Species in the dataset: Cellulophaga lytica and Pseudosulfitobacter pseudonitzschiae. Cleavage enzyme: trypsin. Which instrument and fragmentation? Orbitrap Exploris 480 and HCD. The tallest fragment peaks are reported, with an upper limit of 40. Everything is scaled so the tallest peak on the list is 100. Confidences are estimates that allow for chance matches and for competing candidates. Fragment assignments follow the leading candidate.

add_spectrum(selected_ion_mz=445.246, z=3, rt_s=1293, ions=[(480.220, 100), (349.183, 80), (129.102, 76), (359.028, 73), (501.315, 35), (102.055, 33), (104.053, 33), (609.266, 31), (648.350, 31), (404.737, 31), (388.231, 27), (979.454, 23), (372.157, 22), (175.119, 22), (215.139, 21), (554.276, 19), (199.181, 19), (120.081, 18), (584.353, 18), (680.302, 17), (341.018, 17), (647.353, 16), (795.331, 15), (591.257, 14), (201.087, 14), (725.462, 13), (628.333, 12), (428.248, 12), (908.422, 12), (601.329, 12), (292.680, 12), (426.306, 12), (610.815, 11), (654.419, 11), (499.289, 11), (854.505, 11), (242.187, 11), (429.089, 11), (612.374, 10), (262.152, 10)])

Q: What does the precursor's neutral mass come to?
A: Evaluating 3 × (m/z − 1.00728) gives 1332.716 Da.

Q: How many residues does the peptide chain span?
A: A total of 12 residues.

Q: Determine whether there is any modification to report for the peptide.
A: Negative.

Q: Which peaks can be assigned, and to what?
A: {"175.12": "y1 +R", "262.15": "y2 +S", "349.18": "y3 +S", "480.22": "y4 +M", "609.27": "y5 +E", "680.30": "y6 +A", "795.33": "y7 +D", "908.42": "y8 +I", "979.45": "y9 +A", "554.28": "y10^2 +K", "610.82": "y11^2 +L", "426.31": "b4", "654.42": "b6 +ID", "725.46": "b7 +A", "854.51": "b8 +E", "591.26": "y5-H2O", "199.18": "a2", "201.09": "AE internal", "242.19": "LK internal", "428.25": "KAID internal", "102.06": "immonium E", "104.05": "immonium M"}

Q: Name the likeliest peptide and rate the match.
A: ILKAIDAEMSSR (very high)

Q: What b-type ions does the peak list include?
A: b4, b6, b7 and b8.

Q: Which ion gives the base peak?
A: At m/z 480.220: y4, corresponding to the last 4 residues (MSSR), charge 1+.

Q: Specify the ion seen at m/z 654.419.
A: m/z 654.419 represents b6, namely the first 6 residues (ILKAID), charge 1+.